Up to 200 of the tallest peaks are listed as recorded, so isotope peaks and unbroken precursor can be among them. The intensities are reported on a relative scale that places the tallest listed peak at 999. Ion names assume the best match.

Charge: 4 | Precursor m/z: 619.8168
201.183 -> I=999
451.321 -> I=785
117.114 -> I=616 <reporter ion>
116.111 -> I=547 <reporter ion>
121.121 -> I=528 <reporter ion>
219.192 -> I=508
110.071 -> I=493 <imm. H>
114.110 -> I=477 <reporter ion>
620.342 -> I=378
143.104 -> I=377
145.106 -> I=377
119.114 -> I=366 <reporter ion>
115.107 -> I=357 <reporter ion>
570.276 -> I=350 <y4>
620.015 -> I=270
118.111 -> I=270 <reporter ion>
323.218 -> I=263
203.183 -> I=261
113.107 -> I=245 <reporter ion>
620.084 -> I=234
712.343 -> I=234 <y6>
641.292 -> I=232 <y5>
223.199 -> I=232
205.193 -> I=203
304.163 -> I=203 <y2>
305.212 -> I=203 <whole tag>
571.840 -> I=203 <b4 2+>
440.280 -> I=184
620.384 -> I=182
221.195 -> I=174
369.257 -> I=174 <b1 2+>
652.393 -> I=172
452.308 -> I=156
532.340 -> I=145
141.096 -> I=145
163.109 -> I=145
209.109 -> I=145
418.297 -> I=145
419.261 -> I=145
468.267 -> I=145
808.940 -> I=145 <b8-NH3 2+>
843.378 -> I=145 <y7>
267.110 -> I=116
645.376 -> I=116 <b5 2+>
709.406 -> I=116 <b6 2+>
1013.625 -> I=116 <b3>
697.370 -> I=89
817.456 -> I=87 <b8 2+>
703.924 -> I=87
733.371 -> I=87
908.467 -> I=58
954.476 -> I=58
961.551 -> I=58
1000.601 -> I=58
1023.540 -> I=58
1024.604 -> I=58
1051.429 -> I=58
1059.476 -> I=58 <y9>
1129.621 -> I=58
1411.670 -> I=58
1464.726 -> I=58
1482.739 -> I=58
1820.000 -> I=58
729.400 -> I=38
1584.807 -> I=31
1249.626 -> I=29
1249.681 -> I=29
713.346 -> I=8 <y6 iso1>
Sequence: (+304.21)-K(+304.21)FEEFQTDMAAHEER
ID confidence: secure, 99%
Modifications: an iTRAQ 8-plex tag on the N-terminus and an iTRAQ 8-plex tag on K1 | Chemical formula: C94[13C]14H166N28[15N]2O34S | Calculated mass: 2475.2314 Da | Matched intensity: 44% | Bonds covered: 10 of 14 | Species: Homo sapiens | Neutral mass: 2475.238 Da | Residues the ladder does not order: F2-E3, T7-D8, H12-E13, E14-R15

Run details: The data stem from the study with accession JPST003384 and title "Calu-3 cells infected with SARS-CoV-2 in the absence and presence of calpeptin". The sample analysed here came from Homo sapiens. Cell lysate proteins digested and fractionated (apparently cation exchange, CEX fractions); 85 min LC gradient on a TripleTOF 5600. Experimental condition: strain: Calu-3; material: cells. The protein sample was treated with trypsin for digestion. Instrument = TripleTOF 5600.